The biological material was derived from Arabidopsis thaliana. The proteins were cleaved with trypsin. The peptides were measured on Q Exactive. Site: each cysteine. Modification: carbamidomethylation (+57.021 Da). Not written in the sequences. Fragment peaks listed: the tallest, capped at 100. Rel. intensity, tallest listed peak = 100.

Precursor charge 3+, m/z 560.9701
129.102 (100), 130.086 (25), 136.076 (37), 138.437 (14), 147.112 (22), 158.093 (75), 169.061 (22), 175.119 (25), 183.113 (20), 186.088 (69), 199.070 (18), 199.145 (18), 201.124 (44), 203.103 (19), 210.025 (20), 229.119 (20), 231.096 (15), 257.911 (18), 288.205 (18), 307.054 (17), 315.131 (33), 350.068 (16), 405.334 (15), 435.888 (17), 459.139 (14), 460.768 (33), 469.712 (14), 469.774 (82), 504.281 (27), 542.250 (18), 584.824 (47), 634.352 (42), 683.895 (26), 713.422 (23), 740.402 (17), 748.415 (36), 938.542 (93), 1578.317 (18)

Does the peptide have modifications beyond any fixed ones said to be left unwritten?
No, none to report.

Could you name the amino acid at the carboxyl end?
Lysine (K)

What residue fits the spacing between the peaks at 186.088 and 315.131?
It works out to 129.043, which fits glutamate (E) (residue mass 129.043).

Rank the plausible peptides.
NAEVVTEPQSKITHK
Posterior probability: 99%

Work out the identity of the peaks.
- 147.112: y(1)
- 713.422: y(6)
- 938.542: y(8)
- 469.774: y(8)²⁺
- 584.824: y(10)²⁺
- 634.352: y(11)²⁺
- 683.895: y(12)²⁺
- 748.415: y(13)²⁺
- 186.088: b(2)
- 315.131: b(3)
- 129.102: y(1)-H2O
- 130.086: y(1)-NH3
- 460.768: y(8)-H2O²⁺
- 169.061: b(2)-NH3
- 158.093: a(2)
- 183.113: int(VT-H2O)
- 199.145: int(VV)
- 201.124: int(VT)
- 203.103: int(TE-CO)
- 229.119: int(EV)
- 231.096: int(TE)

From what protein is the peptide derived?
Photosynthetic NDH subunit of lumenal location 5, chloroplastic (PNSL5, Q9ASS6), residues 77 to 91.

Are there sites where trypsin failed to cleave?
Cleavage did not occur after K11; the total is 1.

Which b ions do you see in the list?
b2 and b3.

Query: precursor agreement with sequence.
+2.5 ppm, based on a calculated m/z of 560.9687.